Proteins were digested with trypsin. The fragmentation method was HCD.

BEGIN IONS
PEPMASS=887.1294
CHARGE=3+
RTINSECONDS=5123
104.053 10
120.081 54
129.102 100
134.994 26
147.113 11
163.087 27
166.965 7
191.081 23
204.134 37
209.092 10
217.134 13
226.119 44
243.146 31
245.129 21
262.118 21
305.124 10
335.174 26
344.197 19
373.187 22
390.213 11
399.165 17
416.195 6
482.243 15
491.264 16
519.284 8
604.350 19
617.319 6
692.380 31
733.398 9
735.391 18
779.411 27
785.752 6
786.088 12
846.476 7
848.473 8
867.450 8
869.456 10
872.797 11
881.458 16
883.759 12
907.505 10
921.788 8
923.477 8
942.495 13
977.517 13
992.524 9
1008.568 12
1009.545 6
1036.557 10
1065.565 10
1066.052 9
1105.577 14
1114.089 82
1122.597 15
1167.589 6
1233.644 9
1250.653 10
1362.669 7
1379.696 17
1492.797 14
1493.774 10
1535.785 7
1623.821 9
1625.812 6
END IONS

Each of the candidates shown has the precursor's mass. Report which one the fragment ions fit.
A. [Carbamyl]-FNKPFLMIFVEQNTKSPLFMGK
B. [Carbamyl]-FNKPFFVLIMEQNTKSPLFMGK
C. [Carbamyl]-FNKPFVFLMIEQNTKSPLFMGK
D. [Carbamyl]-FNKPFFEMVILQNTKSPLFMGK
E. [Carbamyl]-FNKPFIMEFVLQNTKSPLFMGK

Candidate C, [Carbamyl]-FNKPFVFLMIEQNTKSPLFMGK.

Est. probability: 99%
Peak labels:
  104.053 imm(M)
  120.081 imm(F)
  129.102 y1-H2O
  147.113 y1
  163.087 a1
  191.081 b1
  204.134 y2
  217.134 internal PF-CO
  243.146 internal NK
  245.129 internal PF
  305.124 b2
  335.174 y3
  344.197 internal PFV
  390.213 y7^2
  416.195 b3-NH3
  482.243 y4
  491.264 internal PFVF
  604.350 internal PFVFL
  617.319 y11-NH3^2
  692.380 y6
  735.391 internal PFVFLM
  779.411 y7
  881.458 precursor-NH3^3
  907.505 y8
  923.477 b7
  942.495 y16^2
  1008.568 a8
  1036.557 b8
  1065.565 y18^2
  1105.577 y10-NH3
  1114.089 y19^2
  1122.597 y10
  1167.589 b9
  1233.644 y11-NH3
  1250.653 y11
  1362.669 y12-NH3
  1379.696 y12
  1492.797 y13
  1623.821 y14